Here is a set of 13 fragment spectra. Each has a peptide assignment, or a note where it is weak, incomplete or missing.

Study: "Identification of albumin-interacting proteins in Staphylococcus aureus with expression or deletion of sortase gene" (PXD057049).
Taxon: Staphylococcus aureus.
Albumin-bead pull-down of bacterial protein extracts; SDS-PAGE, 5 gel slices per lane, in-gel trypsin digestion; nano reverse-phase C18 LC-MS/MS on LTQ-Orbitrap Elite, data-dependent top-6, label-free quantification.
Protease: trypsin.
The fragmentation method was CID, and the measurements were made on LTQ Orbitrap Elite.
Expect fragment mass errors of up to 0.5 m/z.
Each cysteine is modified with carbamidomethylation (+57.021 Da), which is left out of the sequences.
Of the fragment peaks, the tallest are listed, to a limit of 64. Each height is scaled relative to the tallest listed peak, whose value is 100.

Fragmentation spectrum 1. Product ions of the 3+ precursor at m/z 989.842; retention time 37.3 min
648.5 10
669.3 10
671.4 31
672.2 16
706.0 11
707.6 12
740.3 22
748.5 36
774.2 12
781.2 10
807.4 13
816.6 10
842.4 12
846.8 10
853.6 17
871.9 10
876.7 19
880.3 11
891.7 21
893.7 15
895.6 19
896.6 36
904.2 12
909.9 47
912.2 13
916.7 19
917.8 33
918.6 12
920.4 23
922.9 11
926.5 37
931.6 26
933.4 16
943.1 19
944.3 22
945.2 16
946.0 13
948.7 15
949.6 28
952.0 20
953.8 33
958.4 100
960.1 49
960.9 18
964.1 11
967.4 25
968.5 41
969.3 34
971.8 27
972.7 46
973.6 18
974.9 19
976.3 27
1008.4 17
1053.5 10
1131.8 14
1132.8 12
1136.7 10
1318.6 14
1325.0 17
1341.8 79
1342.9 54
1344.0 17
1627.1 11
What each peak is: y7 = 816.6; y8 +D = 931.6; y12 = 1341.8; y15²⁺ +ASI = 807.4; y16²⁺ +A = 842.4; y26³⁺ = 912.2; b15-H2O²⁺ = 748.5; b17-H2O²⁺ = 853.6; y12²⁺ or y6-NH3 = 671.4; y10 or b22-H2O²⁺ = 1131.8; y12+i = 1342.9
First choice: M(ox)SVSVNKYGNTSAASIPLSIDQELKNGK
Match probability: 0.60
Other contenders: something else (0.40)

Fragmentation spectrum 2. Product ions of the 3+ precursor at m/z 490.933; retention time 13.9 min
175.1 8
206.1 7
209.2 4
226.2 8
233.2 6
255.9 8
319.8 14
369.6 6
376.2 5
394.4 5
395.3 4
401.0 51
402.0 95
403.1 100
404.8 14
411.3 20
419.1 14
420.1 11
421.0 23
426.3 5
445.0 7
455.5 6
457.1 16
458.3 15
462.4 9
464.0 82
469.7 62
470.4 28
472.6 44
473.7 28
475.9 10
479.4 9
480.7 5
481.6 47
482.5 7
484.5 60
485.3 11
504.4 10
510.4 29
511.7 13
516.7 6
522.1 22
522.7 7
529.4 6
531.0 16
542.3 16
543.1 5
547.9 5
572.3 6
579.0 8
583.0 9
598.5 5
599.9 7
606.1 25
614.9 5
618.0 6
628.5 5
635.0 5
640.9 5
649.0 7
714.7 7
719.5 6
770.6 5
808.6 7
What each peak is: y1 +R = 175.1; y3 +HV = 411.3; y4 +V = 510.4; y5²⁺ +K = 319.8; y9²⁺ = 484.5; y11²⁺ +KD = 606.1; b4 = 504.4; b7 +SGA = 719.5; b9²⁺ +NK = 481.6; b10²⁺ +V = 531.0; b12²⁺ +HV = 649.0; a2 = 233.2
First choice: M(ox)LKDSGANKVHVR
Match probability: 0.95
Other contenders: none
Mods: oxidation on M1

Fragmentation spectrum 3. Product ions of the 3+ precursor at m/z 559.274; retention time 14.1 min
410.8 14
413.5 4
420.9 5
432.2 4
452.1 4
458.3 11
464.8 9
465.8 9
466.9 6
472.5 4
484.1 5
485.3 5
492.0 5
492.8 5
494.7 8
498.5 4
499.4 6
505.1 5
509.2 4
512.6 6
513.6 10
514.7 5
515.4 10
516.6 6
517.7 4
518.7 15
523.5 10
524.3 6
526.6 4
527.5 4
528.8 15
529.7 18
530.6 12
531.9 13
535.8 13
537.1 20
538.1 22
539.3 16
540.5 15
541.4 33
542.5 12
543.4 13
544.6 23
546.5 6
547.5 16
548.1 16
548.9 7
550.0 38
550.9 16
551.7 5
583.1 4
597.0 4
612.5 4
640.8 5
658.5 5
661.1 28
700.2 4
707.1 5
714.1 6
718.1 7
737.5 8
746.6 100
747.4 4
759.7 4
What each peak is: y10²⁺ = 548.1; y12²⁺ +PE = 661.1; y14²⁺ or y7 = 746.6
First choice: ALGNPEM(ox)SNKNAQASK
Match probability: 0.85
Other contenders: something else (0.15)
Mods: oxidation on M7

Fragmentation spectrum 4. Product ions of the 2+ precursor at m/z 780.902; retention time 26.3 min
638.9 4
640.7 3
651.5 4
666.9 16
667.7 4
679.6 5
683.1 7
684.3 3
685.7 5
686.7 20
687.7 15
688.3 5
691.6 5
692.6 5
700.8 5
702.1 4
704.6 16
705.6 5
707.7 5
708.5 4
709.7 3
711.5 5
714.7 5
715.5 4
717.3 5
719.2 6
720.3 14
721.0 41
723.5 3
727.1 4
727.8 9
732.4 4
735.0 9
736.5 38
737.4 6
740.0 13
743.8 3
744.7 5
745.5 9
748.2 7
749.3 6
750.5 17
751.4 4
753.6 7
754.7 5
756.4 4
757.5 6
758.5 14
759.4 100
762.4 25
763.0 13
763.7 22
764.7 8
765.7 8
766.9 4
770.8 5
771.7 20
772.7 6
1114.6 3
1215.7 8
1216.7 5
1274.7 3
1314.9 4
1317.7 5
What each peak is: y10 = 1114.6; y11 +T = 1215.7; b12 = 1317.7; precursor-H2O²⁺ = 771.7; y11+i = 1216.7
First choice: M(ox)VVTGDQTQIDLPK
Match probability: 0.90
Other contenders: none
Mods: oxidation on M1

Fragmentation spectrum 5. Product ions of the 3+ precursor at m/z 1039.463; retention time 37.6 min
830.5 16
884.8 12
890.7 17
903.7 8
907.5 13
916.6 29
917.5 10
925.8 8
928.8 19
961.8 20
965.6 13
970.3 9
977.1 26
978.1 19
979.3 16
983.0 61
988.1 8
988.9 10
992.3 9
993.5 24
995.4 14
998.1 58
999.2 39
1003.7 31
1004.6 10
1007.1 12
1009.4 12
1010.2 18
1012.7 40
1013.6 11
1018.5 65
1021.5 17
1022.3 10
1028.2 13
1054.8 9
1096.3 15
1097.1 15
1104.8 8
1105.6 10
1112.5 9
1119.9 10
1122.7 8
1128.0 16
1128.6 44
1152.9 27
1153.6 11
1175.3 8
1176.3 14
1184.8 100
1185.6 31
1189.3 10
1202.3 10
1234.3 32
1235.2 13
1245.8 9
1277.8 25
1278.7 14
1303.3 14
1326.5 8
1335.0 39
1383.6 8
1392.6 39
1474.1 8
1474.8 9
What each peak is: y14²⁺ = 830.5; y16²⁺ +GD = 916.6; y17²⁺ +Y = 998.1; y18²⁺ +I = 1054.8; y19²⁺ +M(ox) = 1128.0; y20²⁺ +I = 1184.8; y21²⁺ +V = 1234.3; y22²⁺ +S = 1277.8; y23²⁺ +N = 1335.0; y24²⁺ +D = 1392.6; y25²⁺ +Y = 1474.1; y25³⁺ = 983.0; b9 = 1009.4; b10 +I = 1122.7; b10-NH3 = 1105.6
First choice: GLYDNSVIM(ox)IYGDHYGISENHNNAM(ox)EK
Match probability: 0.98
Other contenders: none
Mods: oxidation on M9 and oxidation on M25

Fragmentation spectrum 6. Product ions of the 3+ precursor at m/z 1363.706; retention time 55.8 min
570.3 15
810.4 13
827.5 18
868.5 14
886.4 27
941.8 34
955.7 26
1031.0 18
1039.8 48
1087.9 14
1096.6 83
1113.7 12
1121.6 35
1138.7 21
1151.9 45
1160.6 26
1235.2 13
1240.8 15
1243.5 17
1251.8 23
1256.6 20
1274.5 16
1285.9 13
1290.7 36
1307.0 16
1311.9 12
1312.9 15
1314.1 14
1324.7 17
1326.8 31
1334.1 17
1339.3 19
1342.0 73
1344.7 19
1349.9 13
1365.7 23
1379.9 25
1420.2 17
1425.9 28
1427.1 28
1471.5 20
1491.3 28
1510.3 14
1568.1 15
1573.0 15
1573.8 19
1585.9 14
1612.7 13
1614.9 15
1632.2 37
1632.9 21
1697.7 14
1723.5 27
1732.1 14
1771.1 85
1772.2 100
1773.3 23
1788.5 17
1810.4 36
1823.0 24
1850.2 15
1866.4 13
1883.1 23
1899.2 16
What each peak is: y9 = 955.7; y12 +YGH = 1312.9; y13 +I = 1425.9; y14 +F = 1573.0; y16 +PT = 1771.1; y17 +Q = 1899.2; y20²⁺ +TLI = 1113.7; y25²⁺ = 1420.2; y28²⁺ +FFE = 1632.2; y33³⁺ = 1290.7; b7 = 827.5; b9 +FF = 1121.6; b17²⁺ = 1039.8; b26²⁺ = 1568.1; b7-NH3 = 810.4; y12+i = 1314.1; y13+i = 1427.1; y16+i = 1772.2
First choice: YGHILNEFFEQKVEETLIQPTFIYGHPTEISPLAK
Match probability: 0.90
Other contenders: none
Mods: none

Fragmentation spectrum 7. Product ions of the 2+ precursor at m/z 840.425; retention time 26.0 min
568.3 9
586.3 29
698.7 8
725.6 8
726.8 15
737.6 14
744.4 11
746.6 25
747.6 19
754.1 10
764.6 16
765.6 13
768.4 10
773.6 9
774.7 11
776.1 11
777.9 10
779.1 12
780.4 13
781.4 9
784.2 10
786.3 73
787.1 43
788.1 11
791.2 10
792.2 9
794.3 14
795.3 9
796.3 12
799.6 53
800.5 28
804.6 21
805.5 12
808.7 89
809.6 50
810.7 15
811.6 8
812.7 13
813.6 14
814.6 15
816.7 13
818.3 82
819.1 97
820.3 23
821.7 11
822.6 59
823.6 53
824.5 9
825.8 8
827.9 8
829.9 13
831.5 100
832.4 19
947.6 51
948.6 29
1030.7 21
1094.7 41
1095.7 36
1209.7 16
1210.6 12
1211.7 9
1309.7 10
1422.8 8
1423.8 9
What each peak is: y6 = 737.6; y8 +PI = 947.6; y9 +M(ox) = 1094.7; y10 +D = 1209.7; y12 +NV = 1422.8; y13²⁺ +K = 776.1; b5 = 586.3; b5-H2O = 568.3; precursor-H2O²⁺ = 831.5; y8+i = 948.6; y9+i = 1095.7; y10+i = 1210.6; y12+i = 1423.8
First choice: EKNVDM(ox)PITNALYR
Match probability: 0.99
Other contenders: none
Mods: oxidation on M6

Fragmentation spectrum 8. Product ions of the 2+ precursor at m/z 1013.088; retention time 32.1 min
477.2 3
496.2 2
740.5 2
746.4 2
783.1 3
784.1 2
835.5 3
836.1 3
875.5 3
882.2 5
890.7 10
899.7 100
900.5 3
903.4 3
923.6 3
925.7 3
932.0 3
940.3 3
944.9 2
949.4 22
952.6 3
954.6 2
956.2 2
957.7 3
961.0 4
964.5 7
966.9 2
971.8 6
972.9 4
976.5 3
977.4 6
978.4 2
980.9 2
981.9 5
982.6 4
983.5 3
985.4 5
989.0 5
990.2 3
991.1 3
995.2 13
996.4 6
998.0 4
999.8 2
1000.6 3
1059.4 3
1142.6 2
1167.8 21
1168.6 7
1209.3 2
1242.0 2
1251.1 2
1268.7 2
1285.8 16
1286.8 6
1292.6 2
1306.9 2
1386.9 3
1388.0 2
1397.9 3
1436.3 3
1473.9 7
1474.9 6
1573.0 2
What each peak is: y7 = 746.4; y8 +E = 875.5; y12 = 1285.8; y13 +T = 1386.9; y14 +S = 1473.9; y15 +V = 1573.0; y17²⁺ +PQ = 899.7; y18²⁺ +V = 949.4; b7 = 740.5; y12-NH3 = 1268.7; y17-H2O²⁺ = 890.7; y12+i = 1286.8; y13+i = 1388.0; y14+i = 1474.9
First choice: KVPQVSTPTLVEVSRSLGK
Match probability: 0.99
Other contenders: none
Mods: none

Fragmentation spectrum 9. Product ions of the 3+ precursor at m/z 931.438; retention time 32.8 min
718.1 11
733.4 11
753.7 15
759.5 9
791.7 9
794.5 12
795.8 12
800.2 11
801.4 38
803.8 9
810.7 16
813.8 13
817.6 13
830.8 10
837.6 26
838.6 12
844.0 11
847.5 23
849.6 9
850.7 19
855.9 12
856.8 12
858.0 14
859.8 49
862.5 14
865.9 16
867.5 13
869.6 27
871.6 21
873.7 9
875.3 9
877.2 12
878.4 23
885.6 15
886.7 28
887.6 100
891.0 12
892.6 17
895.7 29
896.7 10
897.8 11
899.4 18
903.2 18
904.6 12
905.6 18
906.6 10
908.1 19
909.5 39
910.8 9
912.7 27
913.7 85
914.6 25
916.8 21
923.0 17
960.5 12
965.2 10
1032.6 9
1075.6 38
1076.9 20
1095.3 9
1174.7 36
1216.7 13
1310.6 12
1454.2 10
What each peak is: y6 = 733.4; y7 +N = 847.5; y8 +I = 960.5; y9 +D = 1075.6; y10 +V = 1174.7; b12²⁺ = 718.1; b13²⁺ +A = 753.7; b19²⁺ = 1095.3; b9-H2O = 1032.6; a8 = 909.5; b15²⁺ or y22³⁺ = 859.8
First choice: SEQQTM(ox)SELKQQALVDINEANDER
Match probability: 0.90
Other contenders: none
Mods: oxidation on M6

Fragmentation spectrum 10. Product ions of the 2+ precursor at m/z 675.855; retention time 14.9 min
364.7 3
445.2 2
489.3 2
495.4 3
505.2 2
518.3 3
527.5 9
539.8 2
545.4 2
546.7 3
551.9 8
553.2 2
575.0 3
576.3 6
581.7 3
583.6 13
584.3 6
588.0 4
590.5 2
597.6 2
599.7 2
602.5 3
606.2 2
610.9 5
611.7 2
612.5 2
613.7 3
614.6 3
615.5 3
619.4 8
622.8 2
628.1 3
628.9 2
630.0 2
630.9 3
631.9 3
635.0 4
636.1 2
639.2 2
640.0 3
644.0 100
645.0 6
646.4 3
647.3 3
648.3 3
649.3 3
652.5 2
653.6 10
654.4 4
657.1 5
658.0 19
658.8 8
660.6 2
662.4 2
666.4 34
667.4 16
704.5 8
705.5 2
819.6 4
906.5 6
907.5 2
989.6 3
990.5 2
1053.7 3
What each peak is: y4 = 505.2; y5 +A = 576.3; y6 +K = 704.5; y7 +D = 819.6; y8 +S = 906.5; y9 +M(ox) = 1053.7; y9²⁺ = 527.5; b6 = 647.3; y11²⁺ or a6 = 619.4; precursor-H2O²⁺ = 666.4; y6+i = 705.5; y8+i = 907.5
First choice: IAIM(ox)SDKAQTTR
Match probability: 0.99
Other contenders: none
Mods: oxidation on M4

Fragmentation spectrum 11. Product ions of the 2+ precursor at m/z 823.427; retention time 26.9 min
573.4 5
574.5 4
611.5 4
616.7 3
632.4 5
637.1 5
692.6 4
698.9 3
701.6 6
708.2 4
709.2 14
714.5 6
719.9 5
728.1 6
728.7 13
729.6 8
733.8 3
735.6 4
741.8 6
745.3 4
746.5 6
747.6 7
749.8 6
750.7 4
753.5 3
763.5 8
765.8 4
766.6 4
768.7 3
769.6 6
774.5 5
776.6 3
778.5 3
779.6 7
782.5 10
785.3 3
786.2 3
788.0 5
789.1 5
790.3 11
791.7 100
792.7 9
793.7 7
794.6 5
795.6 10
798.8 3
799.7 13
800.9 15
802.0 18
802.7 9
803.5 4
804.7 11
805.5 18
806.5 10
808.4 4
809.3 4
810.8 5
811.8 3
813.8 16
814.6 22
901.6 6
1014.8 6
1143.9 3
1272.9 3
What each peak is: y5 = 573.4; y7 +TK = 802.7; y8 +V = 901.6; y9 +L = 1014.8; y10 +E = 1143.9; y11 +E = 1272.9; b5 = 632.4; b6 +L = 745.3; precursor-H2O²⁺ = 814.6
First choice: M(ox)PEEELVTKGLVER
Match probability: 0.90
Other contenders: none
Mods: oxidation on M1

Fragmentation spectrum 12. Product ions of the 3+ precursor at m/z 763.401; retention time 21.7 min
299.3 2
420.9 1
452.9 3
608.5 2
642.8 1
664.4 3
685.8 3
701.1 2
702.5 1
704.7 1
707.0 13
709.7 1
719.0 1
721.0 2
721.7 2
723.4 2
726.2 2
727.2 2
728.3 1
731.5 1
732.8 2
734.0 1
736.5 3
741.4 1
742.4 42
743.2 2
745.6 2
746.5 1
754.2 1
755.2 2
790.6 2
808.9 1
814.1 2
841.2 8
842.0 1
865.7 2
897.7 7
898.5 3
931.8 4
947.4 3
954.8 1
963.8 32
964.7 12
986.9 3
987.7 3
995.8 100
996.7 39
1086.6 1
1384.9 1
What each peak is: y7²⁺ = 452.9; y13²⁺ = 790.6; y14²⁺ +T = 841.2; y15²⁺ +I = 897.7; y16²⁺ +V = 947.4; y17²⁺ +P = 995.8; y17³⁺ = 664.4; y18³⁺ +K = 707.0; b14²⁺ = 736.5
First choice: LGKPVITATQM(ox)LDSM(ox)QRNPR
Match probability: 0.90
Other contenders: none
Mods: oxidation on M11 and oxidation on M15

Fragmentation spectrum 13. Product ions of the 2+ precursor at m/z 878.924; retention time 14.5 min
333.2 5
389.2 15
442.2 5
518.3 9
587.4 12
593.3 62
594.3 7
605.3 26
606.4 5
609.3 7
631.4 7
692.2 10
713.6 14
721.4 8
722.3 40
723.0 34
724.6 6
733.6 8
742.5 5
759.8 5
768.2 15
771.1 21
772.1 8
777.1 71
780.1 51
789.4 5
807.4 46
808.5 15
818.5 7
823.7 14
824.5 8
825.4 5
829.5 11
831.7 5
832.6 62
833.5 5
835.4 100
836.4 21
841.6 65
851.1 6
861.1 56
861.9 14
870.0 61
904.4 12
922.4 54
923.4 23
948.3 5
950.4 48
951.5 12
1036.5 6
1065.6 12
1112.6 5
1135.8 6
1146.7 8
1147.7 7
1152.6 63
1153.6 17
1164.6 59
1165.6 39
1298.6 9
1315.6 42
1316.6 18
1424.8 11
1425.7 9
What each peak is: y3 +KEG = 333.2; y5 +PY = 593.3; y6 +K = 721.4; y7 +N = 835.4; y8 +D = 950.4; y9 +D = 1065.6; y10 +S = 1152.6; y11 +Y = 1315.6; y12²⁺ +K = 722.3; y13²⁺ +D = 780.1; y14²⁺ +V = 829.5; b4 = 442.2; b5 +Y = 605.3; b6 +S = 692.2; b7 +D = 807.4; b8 +D = 922.4; b9 +N = 1036.5; b10 +K = 1164.6; b11²⁺ +P = 631.4; b12 +Y = 1424.8; b13²⁺ +K = 777.1; b14²⁺ +E = 841.6; y7-NH3 = 818.5; y11-NH3 = 1298.6; b5-H2O = 587.4; b7-H2O = 789.4; b8-H2O = 904.4; precursor-H2O²⁺ = 870.0; y5+i = 594.3; b5+i = 606.4; b7+i = 808.5; y7+i = 836.4; b8+i = 923.4; y8+i = 951.5; y10+i = 1153.6; b10+i = 1165.6; y11+i = 1316.6; b12+i = 1425.7
First choice: VVDKYSDDNKPYKEG
Match probability: 0.99
Other contenders: none
Mods: none